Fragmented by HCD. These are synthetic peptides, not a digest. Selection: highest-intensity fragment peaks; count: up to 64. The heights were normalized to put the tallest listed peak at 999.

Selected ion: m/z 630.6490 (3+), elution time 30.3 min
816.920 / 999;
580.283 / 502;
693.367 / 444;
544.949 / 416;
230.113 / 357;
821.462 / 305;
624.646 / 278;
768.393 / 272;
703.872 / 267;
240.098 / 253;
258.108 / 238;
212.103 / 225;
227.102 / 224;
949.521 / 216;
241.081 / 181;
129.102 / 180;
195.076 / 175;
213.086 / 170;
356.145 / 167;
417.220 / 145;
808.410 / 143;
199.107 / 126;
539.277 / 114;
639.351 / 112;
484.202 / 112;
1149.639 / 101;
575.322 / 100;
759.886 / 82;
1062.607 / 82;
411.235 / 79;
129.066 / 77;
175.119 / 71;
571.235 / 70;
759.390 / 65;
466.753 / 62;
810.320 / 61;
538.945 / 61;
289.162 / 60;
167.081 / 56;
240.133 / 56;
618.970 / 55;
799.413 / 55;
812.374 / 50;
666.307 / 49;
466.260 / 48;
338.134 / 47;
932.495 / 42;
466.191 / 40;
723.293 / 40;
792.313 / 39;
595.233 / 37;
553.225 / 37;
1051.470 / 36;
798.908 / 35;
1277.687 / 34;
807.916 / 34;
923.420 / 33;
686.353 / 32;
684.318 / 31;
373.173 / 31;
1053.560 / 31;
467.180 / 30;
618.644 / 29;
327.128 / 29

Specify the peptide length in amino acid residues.
The peptide has 15 residues.

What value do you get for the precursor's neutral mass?
1888.925 Da, which is the difference m/z − 1.00728 multiplied by 3.

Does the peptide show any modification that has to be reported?
No, none to report.

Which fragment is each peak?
{"175.119": "y1 +R", "289.162": "y2 +N", "417.220": "y3 +Q", "580.283": "y4 +Y", "693.367": "y5 +L", "821.462": "y6 +K", "411.235": "y6^2", "949.521": "y7 +Q", "1062.607": "y8 +L", "1149.639": "y9 +S", "575.322": "y9^2", "1277.687": "y10 +Q", "639.351": "y10^2", "703.872": "y11^2 +E", "768.393": "y12^2 +E", "816.920": "y13^2 +P", "544.949": "y13^3", "258.108": "b2 +QE", "484.202": "b4 +PE", "932.495": "y7-NH3", "466.753": "y7-NH3^2", "759.390": "y12-H2O^2", "759.886": "y12-NH3^2", "807.916": "y13-H2O^2", "808.410": "y13-NH3^2", "240.098": "b2-H2O", "241.081": "b2-NH3", "338.134": "b3-NH3", "466.191": "b4-H2O", "467.180": "b4-NH3", "595.233": "b5-H2O", "723.293": "b6-H2O", "810.320": "b7-H2O", "1051.470": "b9-H2O", "230.113": "a2", "624.646": "parent-H2O^3", "199.107": "EP-CO internal", "227.102": "EP internal", "356.145": "EPE internal", "571.235": "PEEQS internal", "684.318": "PEEQSL internal"}

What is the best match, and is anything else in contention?
QEPEEQSLQKLYQNR, probability 99%